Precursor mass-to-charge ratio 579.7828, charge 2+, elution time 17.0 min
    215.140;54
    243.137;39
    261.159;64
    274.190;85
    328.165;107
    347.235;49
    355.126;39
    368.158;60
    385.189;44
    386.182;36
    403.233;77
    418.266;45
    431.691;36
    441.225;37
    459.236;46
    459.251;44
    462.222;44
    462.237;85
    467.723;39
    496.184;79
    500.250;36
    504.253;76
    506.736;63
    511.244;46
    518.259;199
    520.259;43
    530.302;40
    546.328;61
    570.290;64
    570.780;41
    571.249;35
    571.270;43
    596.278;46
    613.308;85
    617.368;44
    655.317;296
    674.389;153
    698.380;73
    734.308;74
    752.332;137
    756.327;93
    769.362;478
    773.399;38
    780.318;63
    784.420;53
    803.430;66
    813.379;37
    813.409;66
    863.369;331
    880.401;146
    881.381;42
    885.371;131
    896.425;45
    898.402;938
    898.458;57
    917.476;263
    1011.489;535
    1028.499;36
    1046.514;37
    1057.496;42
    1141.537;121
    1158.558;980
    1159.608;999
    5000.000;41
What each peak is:
274.190	y2 +VR
403.233	y3 +E
518.259	y4 +D
655.317	y5 +H
328.165	y5++
769.362	y6 +N
385.189	y6++
898.402	y7 +E
1011.489	y8 +L
261.159	b2 +FL
504.253	b4 +EN
756.327	b6 +HD
885.371	b7 +E
500.250	y4-H2O
752.332	y6-NH3
880.401	y7-H2O
881.381	y7-NH3
570.780	p-H2O++
571.270	p-NH3++
1158.558	p
215.140	int(LE-CO)
243.137	int(LE)
496.184	int(ENHD)
Likeliest peptide: FLENHDEVR (confidence 99%)
Chemical formula: C50H75N15O17 | Theoretical neutral mass: 1157.5465 Da | Bonds covered: 7 of 8 | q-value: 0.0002 | Order not fixed by the main ion series: V8-R9

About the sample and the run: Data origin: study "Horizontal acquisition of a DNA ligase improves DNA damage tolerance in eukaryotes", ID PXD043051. Taxon: Adineta vaga. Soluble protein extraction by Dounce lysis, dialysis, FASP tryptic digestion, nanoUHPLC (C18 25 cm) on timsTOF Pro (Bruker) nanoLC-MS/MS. Digestion was done with trypsin. Mass spectrometer: timsTOF Pro.